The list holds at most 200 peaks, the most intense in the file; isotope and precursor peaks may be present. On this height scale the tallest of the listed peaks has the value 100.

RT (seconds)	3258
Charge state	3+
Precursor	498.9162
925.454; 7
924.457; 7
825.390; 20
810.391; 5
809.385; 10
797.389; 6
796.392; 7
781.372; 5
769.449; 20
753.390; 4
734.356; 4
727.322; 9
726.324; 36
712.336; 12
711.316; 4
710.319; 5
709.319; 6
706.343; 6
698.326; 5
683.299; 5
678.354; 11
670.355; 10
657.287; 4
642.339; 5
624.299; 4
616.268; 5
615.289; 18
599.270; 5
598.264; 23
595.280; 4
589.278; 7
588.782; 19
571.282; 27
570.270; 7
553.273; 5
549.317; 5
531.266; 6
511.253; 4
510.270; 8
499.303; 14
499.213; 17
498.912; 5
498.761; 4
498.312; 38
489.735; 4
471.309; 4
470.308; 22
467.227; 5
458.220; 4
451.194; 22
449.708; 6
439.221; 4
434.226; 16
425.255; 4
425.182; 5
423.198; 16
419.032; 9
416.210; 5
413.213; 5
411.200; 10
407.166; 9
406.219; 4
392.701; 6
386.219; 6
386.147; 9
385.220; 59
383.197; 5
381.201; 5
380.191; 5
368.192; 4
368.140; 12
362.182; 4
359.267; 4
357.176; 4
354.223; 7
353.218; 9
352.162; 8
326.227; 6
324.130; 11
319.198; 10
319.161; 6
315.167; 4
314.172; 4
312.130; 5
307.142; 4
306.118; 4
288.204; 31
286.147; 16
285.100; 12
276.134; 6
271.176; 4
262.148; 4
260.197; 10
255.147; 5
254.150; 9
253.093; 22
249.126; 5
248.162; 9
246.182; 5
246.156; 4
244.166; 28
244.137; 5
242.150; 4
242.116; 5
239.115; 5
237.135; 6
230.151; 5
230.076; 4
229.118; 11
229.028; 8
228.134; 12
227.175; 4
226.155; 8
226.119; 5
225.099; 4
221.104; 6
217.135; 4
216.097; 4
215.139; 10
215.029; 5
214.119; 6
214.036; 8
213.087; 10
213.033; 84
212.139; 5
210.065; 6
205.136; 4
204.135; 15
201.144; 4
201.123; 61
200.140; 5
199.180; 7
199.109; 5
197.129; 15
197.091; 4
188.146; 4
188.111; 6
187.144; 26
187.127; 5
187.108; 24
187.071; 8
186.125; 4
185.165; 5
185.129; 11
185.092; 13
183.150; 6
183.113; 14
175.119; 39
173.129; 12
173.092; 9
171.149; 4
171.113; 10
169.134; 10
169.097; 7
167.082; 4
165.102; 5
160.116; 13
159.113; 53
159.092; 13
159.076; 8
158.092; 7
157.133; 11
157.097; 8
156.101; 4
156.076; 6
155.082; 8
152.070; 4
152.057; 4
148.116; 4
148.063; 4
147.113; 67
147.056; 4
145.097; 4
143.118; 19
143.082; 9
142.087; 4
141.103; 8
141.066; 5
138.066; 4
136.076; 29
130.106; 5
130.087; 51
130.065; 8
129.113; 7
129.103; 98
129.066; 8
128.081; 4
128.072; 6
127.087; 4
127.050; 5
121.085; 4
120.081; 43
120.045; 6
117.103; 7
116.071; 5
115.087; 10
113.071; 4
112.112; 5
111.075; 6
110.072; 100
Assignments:
110.072: immonium H
111.075: immonium H 13C
116.071: y2-NH3²⁺
120.081: immonium F
121.085: immonium F 13C
129.103: y1-H2O
130.087: y1-NH3
147.113: y1
148.116: y1 13C
185.092: a2
213.087: b2
230.151: y2-H2O
248.162: y2
286.147: y5²⁺
319.198: y3
324.130: int(HDA)
352.162: int(VHD)
385.220: y7²⁺
416.210: y4-H2O
423.198: a4
425.182: int(HDAT)
434.226: y4
451.194: b4
531.266: b9²⁺
553.273: y5-H2O
570.270: a5
571.282: y5
588.782: b10²⁺
598.264: b5
599.270: b5 13C
615.289: b11-H2O²⁺
624.299: b11²⁺
670.355: y6
698.326: a6
726.324: b6
727.322: b6 13C
825.390: b7
924.457: b8
925.454: b8 13C
Possible identities: {"[Gln->pyro-Glu]-QTTHFQVVHDATK": 0.99}
Monoisotopic mass: 1493.7263 Da | Mass error: +0.3 ppm | Source protein: Chromo domain-containing protein (cec-5, Q19973) | Position in protein: 20-32 | Protein's organism: Caenorhabditis elegans | Measured neutral mass: 1493.727 Da

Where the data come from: Organisms in this study: Caenorhabditis elegans and Homo sapiens. The enzyme used for digestion was trypsin. Fragmentation was carried out by HCD, with Q Exactive HF as the instrument.